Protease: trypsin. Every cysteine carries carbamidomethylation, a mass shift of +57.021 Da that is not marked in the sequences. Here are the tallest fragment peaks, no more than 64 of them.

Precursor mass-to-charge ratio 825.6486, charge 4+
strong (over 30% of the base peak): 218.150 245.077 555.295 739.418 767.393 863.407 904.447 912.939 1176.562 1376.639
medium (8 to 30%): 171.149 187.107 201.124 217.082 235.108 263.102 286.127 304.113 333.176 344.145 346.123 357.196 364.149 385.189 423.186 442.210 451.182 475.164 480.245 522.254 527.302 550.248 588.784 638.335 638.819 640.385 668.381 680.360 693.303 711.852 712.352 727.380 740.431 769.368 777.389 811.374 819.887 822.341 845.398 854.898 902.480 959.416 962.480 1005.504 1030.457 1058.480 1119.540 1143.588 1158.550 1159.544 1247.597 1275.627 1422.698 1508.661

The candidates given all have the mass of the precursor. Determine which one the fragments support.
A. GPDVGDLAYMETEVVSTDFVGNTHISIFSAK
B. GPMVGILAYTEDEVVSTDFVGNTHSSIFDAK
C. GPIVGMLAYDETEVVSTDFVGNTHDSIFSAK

Candidate B, GPMVGILAYTEDEVVSTDFVGNTHSSIFDAK. b and y ions that find a matching peak: 1 for A, 26 for B and 21 for C.

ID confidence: confident
Assigned peaks: 187.107 (int. VS); 201.124 (y2-NH3); 217.082 (int. TD); 218.150 (y2); 235.108 (int. AY); 245.077 (int. ED); 263.102 (int. DF); 304.113 (int. STD); 333.176 (y3); 344.145 (int. DEV); 346.123 (int. TED); 357.196 (a4); 364.149 (int. TDF); 385.189 (b4); 442.210 (b5); 451.182 (int. STDF); 475.164 (int. TEDE); 480.245 (y4); 527.302 (a6); 555.295 (b6); 588.784 (y11²⁺); 640.385 (a7); 668.381 (b7); 680.360 (y6); 711.852 (y13²⁺); 712.352 (y13²⁺ iso1); 739.418 (b8); 767.393 (y7); 769.368 (y14²⁺); 811.374 (y15-NH3²⁺); 819.887 (y15²⁺); 854.898 (y16-NH3²⁺); 863.407 (y16²⁺); 902.480 (b9); 904.447 (y8); 912.939 (y17²⁺); 962.480 (y18²⁺); 1005.504 (y9); 1119.540 (y10); 1158.550 (y11-H2O); 1159.544 (y11-NH3); 1176.562 (y11); 1247.597 (b12); 1275.627 (y12); 1376.639 (b13); 1422.698 (y13)